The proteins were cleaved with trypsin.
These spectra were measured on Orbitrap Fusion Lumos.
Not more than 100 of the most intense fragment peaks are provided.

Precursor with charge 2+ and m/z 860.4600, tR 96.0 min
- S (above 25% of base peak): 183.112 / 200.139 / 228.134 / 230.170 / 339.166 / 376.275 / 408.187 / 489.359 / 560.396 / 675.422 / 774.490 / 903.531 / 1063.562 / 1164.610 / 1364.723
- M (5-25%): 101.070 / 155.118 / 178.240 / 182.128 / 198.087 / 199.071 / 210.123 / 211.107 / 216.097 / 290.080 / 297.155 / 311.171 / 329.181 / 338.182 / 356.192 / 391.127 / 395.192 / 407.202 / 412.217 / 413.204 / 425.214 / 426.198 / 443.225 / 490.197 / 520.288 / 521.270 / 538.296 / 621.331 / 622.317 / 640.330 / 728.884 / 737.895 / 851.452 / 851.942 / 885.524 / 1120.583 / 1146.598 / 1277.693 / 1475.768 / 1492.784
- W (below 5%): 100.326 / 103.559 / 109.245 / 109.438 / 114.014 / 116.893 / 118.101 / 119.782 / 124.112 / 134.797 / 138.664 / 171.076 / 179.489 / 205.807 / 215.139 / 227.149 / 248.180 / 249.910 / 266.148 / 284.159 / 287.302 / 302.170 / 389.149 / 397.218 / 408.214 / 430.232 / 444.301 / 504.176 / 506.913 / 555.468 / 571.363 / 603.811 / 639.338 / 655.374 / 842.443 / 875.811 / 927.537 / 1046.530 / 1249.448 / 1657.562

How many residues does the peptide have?
It contains 13 residues.

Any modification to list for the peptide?
Yep: carbamidomethylation on C7 and a TMT 6/10/11-plex tag on K13.

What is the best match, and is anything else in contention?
{"QVQSLTC[Carbamidomethyl]EVDALK[TMT6plex]": 0.99}

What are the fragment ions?
m/z 101.070: a1
m/z 198.087: internal QS-H2O
m/z 200.139: a2
m/z 210.123: b2-H2O
m/z 211.107: b2-NH3
m/z 215.139: internal LT
m/z 216.097: internal QS
m/z 228.134: b2
m/z 230.170: cleaved tag
m/z 284.159: internal SLT-H2O
m/z 290.080: internal C[Carbamidomethyl]E
m/z 302.170: internal SLT
m/z 311.171: internal QSL-H2O
m/z 329.181: internal QSL
m/z 338.182: b3-H2O
m/z 339.166: b3-NH3
m/z 356.192: b3
m/z 376.275: y1
m/z 389.149: internal C[Carbamidomethyl]EV
m/z 391.127: internal TC[Carbamidomethyl]E
m/z 425.214: b4-H2O
m/z 426.198: b4-NH3
m/z 430.232: internal QSLT
m/z 443.225: b4
m/z 489.359: y2
m/z 490.197: internal TC[Carbamidomethyl]EV
m/z 504.176: internal C[Carbamidomethyl]EVD
m/z 538.296: b5-H2O
m/z 560.396: y3
m/z 639.338: b6-H2O
m/z 640.330: b6-NH3
m/z 675.422: y4
m/z 737.895: y11-H2O 2+
m/z 774.490: y5
m/z 851.452: precursor-H2O 2+
m/z 851.942: precursor-NH3 2+
m/z 885.524: y6-H2O
m/z 903.531: y6
m/z 1046.530: y7-NH3
m/z 1063.562: y7
m/z 1146.598: y8-H2O
m/z 1164.610: y8
m/z 1277.693: y9
m/z 1364.723: y10
m/z 1475.768: y11-NH3
m/z 1492.784: y11

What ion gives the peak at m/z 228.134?
You are looking at b2 at m/z 228.134, which corresponds to the first 2 residues (QV), charge 1+.

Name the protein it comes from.
Vimentin (VIM, A0ABI7YXG4), residues 322 to 334.

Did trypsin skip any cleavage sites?
It has none.